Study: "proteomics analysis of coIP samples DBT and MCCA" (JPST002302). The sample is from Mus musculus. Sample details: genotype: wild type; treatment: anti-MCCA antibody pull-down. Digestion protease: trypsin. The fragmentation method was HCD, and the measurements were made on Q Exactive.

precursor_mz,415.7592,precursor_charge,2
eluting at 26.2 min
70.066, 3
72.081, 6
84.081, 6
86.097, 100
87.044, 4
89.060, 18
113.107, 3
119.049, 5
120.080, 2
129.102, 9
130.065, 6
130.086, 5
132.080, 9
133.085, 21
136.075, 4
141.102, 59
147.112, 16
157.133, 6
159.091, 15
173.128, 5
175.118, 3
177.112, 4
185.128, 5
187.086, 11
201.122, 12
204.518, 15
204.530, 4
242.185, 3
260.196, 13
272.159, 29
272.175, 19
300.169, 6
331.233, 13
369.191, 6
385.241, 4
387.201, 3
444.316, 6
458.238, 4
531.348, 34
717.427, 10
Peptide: LWSLALK (very strong, 99%)
Mods: none
Share of listed intensity explained: 65%
Precursor neutral mass: 829.504 Da
Stretches of unproven order: none
Assigned peaks:
- y1+, 147.112
- y2+, 260.196
- y3+, 331.233
- y4+, 444.316
- y5+, 531.348
- y6+, 717.427
- b2+, 300.169
- b3+, 387.201
- y1-H2O+, 129.102
- y1-NH3+, 130.086
- y2-H2O+, 242.185
- b3-H2O+, 369.191
- a2+, 272.175
- int(LA-CO), 157.133
- int(SL-CO), 173.128
- int(LA), 185.128
- int(SL), 201.122
- int(SLA), 272.159
- int(SLAL), 385.241
- int(WSLA), 458.238
- Imm-K-NH3, 84.081
- Imm-L/I, 86.097
- Imm-W, 159.091